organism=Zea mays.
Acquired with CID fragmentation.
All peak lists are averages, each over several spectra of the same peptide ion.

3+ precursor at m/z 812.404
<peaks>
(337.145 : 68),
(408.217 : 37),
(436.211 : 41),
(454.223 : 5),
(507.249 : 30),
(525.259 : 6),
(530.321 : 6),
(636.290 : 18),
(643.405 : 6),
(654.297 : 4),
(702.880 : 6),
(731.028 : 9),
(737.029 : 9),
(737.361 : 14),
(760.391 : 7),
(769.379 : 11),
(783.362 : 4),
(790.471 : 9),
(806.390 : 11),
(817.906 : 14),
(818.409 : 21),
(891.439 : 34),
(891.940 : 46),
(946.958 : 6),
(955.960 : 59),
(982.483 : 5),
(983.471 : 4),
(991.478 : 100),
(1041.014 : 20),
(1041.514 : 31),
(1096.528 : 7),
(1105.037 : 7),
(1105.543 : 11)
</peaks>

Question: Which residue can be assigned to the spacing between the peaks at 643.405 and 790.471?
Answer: A difference of 147.066 is observed; it matches phenylalanine (F), residue mass 147.068.

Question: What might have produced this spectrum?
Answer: EPQVAEFDDLEEDKFLNAVVK
Match confidence: 99%

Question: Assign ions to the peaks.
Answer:
337.145	b3-18
436.211	b4-18
454.223	b4
507.249	b5-18
525.259	b5
530.321	y5
636.290	b6-18
643.405	y6
654.297	b6
702.880	y12^2
737.029	y19^3
737.361	y19^3 13C
760.391	y13^2
769.379	y20^3
783.362	b7-18
790.471	y7
806.390	prec-18^3
817.906	y14^2
818.409	y14^2 13C
891.439	y15^2
891.940	y15^2 13C
946.958	y16-18^2
955.960	y16^2
991.478	y17^2
1041.014	y18^2
1041.514	y18^2 13C
1096.528	y19-17^2
1105.037	y19^2
1105.543	y19^2 13C